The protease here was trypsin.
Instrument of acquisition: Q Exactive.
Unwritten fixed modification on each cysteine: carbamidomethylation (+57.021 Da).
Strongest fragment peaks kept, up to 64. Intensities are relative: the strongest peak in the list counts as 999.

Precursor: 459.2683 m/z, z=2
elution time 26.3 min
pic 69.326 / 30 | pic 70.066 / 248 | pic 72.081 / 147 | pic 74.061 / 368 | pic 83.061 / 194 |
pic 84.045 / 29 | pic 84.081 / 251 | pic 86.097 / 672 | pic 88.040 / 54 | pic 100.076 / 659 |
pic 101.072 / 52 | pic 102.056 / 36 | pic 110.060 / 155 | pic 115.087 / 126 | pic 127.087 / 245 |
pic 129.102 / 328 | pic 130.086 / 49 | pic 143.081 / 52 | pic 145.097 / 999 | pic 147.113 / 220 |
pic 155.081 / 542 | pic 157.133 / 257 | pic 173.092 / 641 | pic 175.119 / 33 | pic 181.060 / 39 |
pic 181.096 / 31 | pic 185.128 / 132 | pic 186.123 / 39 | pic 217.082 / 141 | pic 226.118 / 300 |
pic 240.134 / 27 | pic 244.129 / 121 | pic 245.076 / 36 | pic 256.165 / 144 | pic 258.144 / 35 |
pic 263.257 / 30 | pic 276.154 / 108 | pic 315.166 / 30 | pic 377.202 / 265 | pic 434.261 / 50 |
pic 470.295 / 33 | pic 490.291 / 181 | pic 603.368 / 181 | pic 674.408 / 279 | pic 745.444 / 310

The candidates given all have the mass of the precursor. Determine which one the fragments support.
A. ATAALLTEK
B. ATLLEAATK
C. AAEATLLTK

The answer is A. b and y ion matches: 10 for A, 3 for B and 2 for C.

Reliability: 0.99
Peak identities:
mz,ion
147.113,y1
276.154,y2
377.202,y3
490.291,y4
603.368,y5
674.408,y6
745.444,y7
173.092,b2
244.129,b3
315.166,b4
129.102,y1-H2O
130.086,y1-NH3
258.144,y2-H2O
155.081,b2-H2O
226.118,b3-H2O
145.097,a2
115.087,int AA-CO
143.081,int AA
157.133,int AL-CO
185.128,int AL
256.165,int AAL
74.061,imm T
84.045,imm E-H2O
84.081,imm K-NH3
86.097,imm L/I
102.056,imm E